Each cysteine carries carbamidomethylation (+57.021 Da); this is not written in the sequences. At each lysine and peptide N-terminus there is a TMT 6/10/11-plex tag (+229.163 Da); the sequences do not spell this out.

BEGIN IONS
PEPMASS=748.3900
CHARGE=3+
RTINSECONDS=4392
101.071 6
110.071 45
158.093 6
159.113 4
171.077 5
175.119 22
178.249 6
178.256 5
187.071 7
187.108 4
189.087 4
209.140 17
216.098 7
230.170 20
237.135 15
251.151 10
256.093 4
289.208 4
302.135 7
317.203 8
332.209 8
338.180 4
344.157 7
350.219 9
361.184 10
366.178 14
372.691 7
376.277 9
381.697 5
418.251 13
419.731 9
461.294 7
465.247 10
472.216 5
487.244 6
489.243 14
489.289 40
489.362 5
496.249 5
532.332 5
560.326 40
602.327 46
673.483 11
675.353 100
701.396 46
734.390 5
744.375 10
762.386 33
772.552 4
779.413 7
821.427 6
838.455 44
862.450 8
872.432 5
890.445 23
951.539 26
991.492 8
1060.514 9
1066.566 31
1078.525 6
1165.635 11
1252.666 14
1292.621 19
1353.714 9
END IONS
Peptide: STAADSQTSVDIHVLQGER
Confidence: 99%
Other contenders: nothing close
Chemical formula: C90[13C]4H156N27[15N]O35
Calculated monoisotopic mass: 2242.1392 Da
Precursor mass error: +4.0 ppm
Matched intensity: 90%
Cleavages seen: 17 of 18
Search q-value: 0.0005
Protein match: Chaperone protein DnaK (dnaK, B8FUN4)
Protein's organism: Desulfitobacterium hafniense
Observed mass: 2242.148 Da
Ion assignments:
175.119 → y1
361.184 → y3
489.243 → y4
602.327 → y5
701.396 → y6
838.455 → y7
419.731 → y7(2+)
951.539 → y8
1066.566 → y9
1165.635 → y10
1252.666 → y11
1353.714 → y12
317.203 → b1
418.251 → b2
489.289 → b3
560.326 → b4
675.353 → b5
762.386 → b6
890.445 → b7
991.492 → b8
1078.525 → b9
1292.621 → b11
821.427 → b14(2+)
158.093 → y1-NH3
344.157 → y3-NH3
472.216 → y4-NH3
744.375 → b6-H2O
872.432 → b7-H2O
1060.514 → b9-H2O
289.208 → a1
461.294 → a3
532.332 → a4
734.390 → a6
862.450 → a7
159.113 → int SV-CO
171.077 → int TS-H2O
187.071 → int AD
187.108 → int SV
189.087 → int TS
209.140 → int HV-CO
216.098 → int SQ
237.135 → int HV
251.151 → int IH
302.135 → int SVD
350.219 → int IHV
366.178 → int DIH
465.247 → int VDIH
101.071 → immonium Q
110.071 → immonium H
230.170 → tag ion

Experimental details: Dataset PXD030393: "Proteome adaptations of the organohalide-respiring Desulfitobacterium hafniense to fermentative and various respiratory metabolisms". The specimen is from Desulfitobacterium hafniense DCB-2. Recorded for this sample: strain: DCB-2; material: cells; extract: OFF-Gel peptide fraction; fraction: 01. Proteolysis: trypsin. The fragmentation method was HCD, and the measurements were made on Orbitrap Fusion Lumos.